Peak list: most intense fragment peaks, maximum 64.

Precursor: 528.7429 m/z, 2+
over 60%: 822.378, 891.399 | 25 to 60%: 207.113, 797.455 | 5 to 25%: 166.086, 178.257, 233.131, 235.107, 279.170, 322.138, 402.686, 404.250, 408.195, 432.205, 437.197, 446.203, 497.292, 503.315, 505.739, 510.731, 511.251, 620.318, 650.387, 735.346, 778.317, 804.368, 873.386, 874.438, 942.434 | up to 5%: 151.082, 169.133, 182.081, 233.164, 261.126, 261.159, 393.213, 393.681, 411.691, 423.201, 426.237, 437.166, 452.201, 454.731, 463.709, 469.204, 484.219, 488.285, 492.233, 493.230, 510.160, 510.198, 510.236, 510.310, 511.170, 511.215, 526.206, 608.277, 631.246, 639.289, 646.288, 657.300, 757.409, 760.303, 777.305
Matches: {"AYSDGHFLF": "99%"}
Theoretical neutral mass: 1055.4712 Da
Error: +0.0 ppm
Measured neutral mass: 1055.471 Da
Residues the ladder does not order: A1-Y2, G5-H6
Ion assignments: 166.086 y1, 207.113 a2, 235.107 b2, 261.159 y2-H2O, 279.170 y2, 322.138 b3, 402.686 y7-H2O 2+, 411.691 y7 2+, 426.237 y3, 437.166 b4, 437.197 b8-H2O 2+, 446.203 b8 2+, 484.219 y8-H2O 2+, 620.318 y5, 631.246 b6, 735.346 y6, 760.303 b7-H2O, 778.317 b7, 804.368 y7-H2O, 822.378 y7, 873.386 b8-H2O, 891.399 b8

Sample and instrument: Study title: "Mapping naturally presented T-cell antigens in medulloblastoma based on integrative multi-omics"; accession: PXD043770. The analysed material came from Homo sapiens. Sample details: material: brain tumor tissue; clinical group: medulloblastoma; extract: HLA class I immunoprecipitation (W6/32). No protease digestion was performed before the peptides were measured. Setup: Orbitrap Fusion Lumos, CID.